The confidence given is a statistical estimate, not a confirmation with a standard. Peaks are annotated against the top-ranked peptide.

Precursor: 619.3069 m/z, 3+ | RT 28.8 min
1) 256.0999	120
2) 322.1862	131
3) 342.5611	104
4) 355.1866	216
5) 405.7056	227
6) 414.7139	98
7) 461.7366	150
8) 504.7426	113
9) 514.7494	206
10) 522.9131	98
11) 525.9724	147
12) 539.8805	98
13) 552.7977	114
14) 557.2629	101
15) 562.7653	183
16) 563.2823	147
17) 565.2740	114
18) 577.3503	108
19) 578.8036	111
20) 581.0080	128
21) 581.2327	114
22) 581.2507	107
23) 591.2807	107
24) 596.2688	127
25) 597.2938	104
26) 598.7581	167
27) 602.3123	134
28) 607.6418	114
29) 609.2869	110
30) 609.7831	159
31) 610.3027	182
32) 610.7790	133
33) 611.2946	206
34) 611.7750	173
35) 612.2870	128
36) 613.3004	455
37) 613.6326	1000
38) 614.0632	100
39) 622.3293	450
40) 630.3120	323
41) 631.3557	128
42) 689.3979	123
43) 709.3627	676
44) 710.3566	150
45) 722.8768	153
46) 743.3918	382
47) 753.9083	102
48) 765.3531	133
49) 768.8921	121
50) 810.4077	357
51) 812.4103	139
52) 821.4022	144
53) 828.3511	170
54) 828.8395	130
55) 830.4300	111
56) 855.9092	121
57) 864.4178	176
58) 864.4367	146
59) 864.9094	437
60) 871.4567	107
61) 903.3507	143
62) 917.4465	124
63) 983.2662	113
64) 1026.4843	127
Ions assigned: 613.6326 is p-NH3+++, 709.3627 is y6+, 613.3004 is p-H2O+++, 622.3293 is y5+, 743.3918 is b7+, 810.4077 is y7+, 630.3120 is b6+, 405.7056 is y7++, 355.1866 is y6++, 514.7494 is b10-H2O++, 864.4178 is y16++, 609.7831 is b12-NH3++ isotope, 812.4103 is b8-H2O+, 602.3123 is a6+, 612.2870 is b6-H2O+, 1026.4843 is y9+, 917.4465 is b9+, 855.9092 is y16-NH3++, 565.2740 is b11-H2O++, 504.7426 is y9-H2O++, 830.4300 is b8+, 609.2869 is b12-NH3++, 557.2629 is y10++
Rank 1: KSLGDEISSETSGDFRK
Reliability: 0.99
PTMs: none; Chemical formula: C77H126N22O31; Precursor mass error: +1.6 ppm; Bond coverage: 8 of 16; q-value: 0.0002; Precursor neutral mass: 1854.899 Da; Order not fixed by the main ion series: S2-E6, G13-K17

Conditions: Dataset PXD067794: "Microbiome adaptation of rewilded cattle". The biological material was derived from Bos taurus. Experimental condition: material: feces; setting: rewilded free-ranging herd, forest and coastal foraging; extract: microbial cell protein, in-gel tryptic digest. Digestion was done with trypsin. These spectra were measured on timsTOF Pro.